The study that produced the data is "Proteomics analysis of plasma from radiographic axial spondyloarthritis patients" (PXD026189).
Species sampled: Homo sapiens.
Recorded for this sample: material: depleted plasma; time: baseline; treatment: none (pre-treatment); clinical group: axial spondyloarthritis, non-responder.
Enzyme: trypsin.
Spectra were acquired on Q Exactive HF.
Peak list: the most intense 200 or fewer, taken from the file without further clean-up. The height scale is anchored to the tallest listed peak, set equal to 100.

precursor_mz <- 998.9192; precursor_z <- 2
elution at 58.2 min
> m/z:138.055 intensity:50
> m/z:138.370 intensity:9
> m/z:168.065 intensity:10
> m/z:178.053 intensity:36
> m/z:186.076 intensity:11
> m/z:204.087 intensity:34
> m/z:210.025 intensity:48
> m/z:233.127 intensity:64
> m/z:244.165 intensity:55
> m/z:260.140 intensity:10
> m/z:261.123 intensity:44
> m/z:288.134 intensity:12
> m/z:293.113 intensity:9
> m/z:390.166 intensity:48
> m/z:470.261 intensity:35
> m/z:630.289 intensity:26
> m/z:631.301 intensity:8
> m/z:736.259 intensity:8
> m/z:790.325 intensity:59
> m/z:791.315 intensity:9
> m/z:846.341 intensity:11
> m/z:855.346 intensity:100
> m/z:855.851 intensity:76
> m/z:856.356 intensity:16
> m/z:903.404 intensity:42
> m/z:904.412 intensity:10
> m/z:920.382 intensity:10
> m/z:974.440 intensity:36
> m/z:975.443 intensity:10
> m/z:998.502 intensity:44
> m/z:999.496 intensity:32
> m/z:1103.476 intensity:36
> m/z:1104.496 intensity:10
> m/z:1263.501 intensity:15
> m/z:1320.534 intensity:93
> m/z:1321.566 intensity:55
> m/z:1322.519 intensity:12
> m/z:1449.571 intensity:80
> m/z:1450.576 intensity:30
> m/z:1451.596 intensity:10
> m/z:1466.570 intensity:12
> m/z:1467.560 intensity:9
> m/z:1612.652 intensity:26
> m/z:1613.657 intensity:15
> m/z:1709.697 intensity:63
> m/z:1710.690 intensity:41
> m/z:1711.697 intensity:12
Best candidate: WTPYQ(+0.98)GC(+57.02)EALC(+57.02)C(+57.02)PEPK
Reliability: firm, 99%
Modifications: deamidation on Q5, carbamidomethylation on C7, carbamidomethylation on C11 and carbamidomethylation on C12
Elemental formula: C86H125N21O28S3
Mass error: +3.7 ppm
Matched intensity: 72%
Bonds covered: 12 of 15
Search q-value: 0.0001
Organism: Homo sapiens
Observed mass: 1995.824 Da
Labelled peaks: int(PY-CO) (233.127); y2 (244.165); a2 (260.140); int(PY) (261.123); b2 (288.134); int(YQ(+0.98)) (293.113); int(PYQ(+0.98)) (390.166); y4 (470.261); y5 (630.289); int(PYQ(+0.98)GC(+57.02)E) (736.259); y6 (790.325); y14-H2O++ (846.341); y14++ (855.346); y14++ 13C (855.851); y14++ 13C2 (856.356); y7 (903.404); y7 13C (904.412); y8 (974.440); y8 13C (975.443); y9 (1103.476); y10 (1263.501); y11 (1320.534); y12 (1449.571); y12 13C (1450.576); y13 (1612.652); y13 13C (1613.657); y14 (1709.697); y14 13C (1710.690); y14 13C2 (1711.697)